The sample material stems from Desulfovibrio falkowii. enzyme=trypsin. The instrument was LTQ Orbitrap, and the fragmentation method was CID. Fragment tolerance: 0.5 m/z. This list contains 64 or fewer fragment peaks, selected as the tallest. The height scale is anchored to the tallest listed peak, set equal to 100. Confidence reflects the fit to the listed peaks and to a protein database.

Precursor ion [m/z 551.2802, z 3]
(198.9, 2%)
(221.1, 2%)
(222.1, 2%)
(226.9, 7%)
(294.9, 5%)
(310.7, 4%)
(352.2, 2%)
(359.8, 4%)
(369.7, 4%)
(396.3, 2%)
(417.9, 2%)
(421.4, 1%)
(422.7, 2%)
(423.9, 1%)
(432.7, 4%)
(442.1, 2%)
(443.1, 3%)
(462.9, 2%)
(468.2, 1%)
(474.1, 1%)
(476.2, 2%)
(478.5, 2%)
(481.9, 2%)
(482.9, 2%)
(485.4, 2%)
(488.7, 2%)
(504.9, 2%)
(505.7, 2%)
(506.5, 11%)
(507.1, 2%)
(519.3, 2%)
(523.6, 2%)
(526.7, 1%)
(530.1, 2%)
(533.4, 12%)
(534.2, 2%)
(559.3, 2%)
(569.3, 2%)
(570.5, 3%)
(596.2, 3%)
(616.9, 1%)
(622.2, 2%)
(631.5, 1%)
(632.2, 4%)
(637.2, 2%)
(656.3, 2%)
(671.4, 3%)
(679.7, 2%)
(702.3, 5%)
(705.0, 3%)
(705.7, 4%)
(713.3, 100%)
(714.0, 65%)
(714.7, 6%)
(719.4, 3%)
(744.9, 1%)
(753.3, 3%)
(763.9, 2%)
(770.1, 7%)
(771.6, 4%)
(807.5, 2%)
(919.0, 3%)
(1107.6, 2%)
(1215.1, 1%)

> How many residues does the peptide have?
Peptide length = 13 residues.

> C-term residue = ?
Lysine, i.e. K.

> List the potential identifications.
LIYRPYYNFM[Oxidation]AGK
Confidence: firm, 99%
Not ruled out: none close

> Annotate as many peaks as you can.
533.4: b8-H2O++, 569.3: y5, 713.3: y11++, 753.3: b12++, 770.1: y12++

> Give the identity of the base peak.
The identity of the m/z 713.3 peak is y11++: the last 11 residues (YRPYYNFMAGK), charge 2+.

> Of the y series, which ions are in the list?
y5, y11 and y12.